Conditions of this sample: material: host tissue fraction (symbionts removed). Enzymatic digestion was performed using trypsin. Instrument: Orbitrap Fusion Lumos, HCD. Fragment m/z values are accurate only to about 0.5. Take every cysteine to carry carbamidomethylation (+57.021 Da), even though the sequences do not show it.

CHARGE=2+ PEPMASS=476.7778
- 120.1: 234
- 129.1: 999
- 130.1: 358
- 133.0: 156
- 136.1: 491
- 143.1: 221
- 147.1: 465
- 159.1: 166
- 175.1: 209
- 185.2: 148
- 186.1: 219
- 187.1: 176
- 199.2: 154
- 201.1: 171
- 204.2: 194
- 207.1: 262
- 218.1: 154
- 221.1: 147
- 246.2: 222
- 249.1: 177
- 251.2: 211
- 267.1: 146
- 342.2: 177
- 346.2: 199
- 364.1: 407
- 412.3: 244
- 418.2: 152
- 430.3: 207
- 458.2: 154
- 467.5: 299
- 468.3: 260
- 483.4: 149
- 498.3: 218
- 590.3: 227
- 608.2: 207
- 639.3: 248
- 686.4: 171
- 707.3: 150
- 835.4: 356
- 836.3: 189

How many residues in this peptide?
Its length is 8 residues.

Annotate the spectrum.
147.1 y1+ +K | 246.2 y2+ +V | 458.2 y4+ +LV | 686.4 y6+ +DI | 412.3 y7++ +H | 267.1 b2+ +EH | 608.2 b5+ +DIL | 707.3 b6+ +V | 129.1 y1-H2O+ | 249.1 b2-H2O+ | 364.1 b3-H2O+ | 590.3 b5-H2O+

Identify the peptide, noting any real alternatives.
1. EHDILVVK 99%

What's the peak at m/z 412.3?
The identity of the m/z 412.3 peak is y7++: the last 7 residues (HDILVVK), charge 2+.

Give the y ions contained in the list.
y1, y2, y4, y6 and y7.

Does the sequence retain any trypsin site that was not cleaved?
No missed sites.

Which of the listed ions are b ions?
b2, b5 and b6.